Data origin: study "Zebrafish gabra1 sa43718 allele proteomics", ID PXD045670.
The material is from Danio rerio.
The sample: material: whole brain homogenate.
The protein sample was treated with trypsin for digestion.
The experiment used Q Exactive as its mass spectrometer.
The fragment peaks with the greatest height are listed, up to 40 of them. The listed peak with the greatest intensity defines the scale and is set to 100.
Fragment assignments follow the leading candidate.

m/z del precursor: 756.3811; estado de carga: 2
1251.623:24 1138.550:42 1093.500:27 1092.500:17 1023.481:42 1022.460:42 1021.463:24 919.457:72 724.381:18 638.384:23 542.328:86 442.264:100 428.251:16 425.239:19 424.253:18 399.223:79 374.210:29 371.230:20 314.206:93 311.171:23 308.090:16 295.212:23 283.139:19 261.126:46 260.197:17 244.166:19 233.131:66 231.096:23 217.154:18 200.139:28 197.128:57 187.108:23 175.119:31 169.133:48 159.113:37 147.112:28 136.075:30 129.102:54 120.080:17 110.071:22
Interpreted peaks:
mz,ion
147.112,y1 +K
260.197,y2 +L
542.328,y5 +PGQ
1138.550,y10
1251.623,y11 +L
261.126,b2 +M[+15.9949]L
374.210,b3 +L
129.102,y1-H2O
371.230,y3-NH3
428.251,y4-NH3
919.457,y8-NH3
197.128,b2-CH4SO
425.239,b4-CH4SO
233.131,a2
724.381,prec-CH4SO²⁺
283.139,int(PGQ)
110.071,immonium H
Possible sequences:
* M[+15.9949]LLDSEQHPGQLK (prob. 0.90)
PTMs: oxidation on M1
Error: +1.8 ppm
Explained intensity: 44%
Cleavages seen: 5 of 12
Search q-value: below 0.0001
From protein: Pyrroline-5-carboxylate reductase (pycr1b, F1RDD0)
Measured neutral mass: 1510.748 Da
Stretches of unproven order: M1-L2, D4-H8, P9-Q11